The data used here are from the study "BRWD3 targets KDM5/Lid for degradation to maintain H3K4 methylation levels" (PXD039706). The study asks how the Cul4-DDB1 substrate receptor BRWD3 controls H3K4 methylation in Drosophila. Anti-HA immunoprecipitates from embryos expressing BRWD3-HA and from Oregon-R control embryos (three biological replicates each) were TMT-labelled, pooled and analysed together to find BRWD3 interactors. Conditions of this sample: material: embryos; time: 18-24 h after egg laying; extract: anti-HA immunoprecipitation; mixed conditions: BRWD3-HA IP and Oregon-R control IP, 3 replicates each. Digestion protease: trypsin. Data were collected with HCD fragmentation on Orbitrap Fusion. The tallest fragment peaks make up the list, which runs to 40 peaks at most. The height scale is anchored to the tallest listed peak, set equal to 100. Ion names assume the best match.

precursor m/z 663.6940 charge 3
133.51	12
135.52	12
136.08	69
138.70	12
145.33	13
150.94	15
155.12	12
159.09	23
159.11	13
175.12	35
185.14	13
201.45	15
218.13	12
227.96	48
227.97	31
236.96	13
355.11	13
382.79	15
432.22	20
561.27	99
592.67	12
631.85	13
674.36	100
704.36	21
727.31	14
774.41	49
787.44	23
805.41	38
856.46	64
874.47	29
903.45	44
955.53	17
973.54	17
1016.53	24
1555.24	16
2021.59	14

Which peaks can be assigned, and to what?
y1 175.12
y3 432.22
y6 774.41
y7 903.45
y8 1016.53
b3 561.27
b4 674.36
b5 787.44
b6 874.47
b7 973.54
b6-H2O 856.46
b7-H2O 955.53

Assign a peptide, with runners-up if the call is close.
[TMT6plex]-SEDLISVLETQLQER - 0.99

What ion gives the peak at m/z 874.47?
The m/z 874.47 peak is b6, meaning the first 6 residues (SEDLIS), charge 1+.